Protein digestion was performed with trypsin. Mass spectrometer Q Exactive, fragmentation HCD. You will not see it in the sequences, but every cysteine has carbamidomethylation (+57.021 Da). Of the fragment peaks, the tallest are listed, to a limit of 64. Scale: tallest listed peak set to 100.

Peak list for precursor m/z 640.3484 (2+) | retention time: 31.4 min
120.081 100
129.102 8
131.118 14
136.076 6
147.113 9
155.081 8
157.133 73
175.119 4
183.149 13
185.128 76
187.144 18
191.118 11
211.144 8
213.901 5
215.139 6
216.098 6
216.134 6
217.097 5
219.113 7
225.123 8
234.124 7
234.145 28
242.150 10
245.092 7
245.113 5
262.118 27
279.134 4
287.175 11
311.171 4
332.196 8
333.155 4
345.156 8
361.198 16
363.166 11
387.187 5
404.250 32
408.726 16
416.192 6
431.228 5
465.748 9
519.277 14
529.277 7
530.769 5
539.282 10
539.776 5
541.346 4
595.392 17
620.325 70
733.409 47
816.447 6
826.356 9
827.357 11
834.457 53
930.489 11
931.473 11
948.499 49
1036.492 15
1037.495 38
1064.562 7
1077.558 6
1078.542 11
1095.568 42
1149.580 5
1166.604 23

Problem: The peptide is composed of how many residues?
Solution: The peptide has 12 residues.

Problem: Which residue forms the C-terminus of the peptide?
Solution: Lysine, symbol K.

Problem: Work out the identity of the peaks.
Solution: 120.08 = immonium F, 129.10 = y1-H2O, 147.11 = y1, 157.13 = a2, 185.13 = b2, 187.14 = internal TI-CO, 191.12 = internal AF-CO, 215.14 = internal TI, 216.10 = internal NT, 216.13 = y2-H2O, 219.11 = internal AF, 234.12 = internal FN-CO, 234.15 = y2, 262.12 = internal FN, 332.20 = b3, 333.16 = internal AFN, 345.16 = internal FNT-H2O, 363.17 = internal FNT, 387.19 = internal ITDG, 404.25 = y4, 408.73 = y8-H2O^2+, 465.75 = y9-H2O^2+, 519.28 = y5, 529.28 = b5-H2O, 539.28 = y10-H2O^2+, 539.78 = y10-NH3^2+, 620.33 = y6, 733.41 = y7, 816.45 = y8-H2O, 834.46 = y8, 930.49 = y9-H2O, 931.47 = y9-NH3, 948.50 = y9, 1077.56 = y10-H2O, 1078.54 = y10-NH3, 1095.57 = y10, 1149.58 = y11-NH3, 1166.60 = y11

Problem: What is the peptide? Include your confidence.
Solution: IAFNTITDGISK
Confidence: 99%

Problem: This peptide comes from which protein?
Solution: TolC family outer membrane protein (JBK99_12875, A0A378KD96), residues 348 to 359; number of other genes with the same peptide: 4.

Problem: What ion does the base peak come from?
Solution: m/z 120.081: immonium F, the immonium ion of phenylalanine.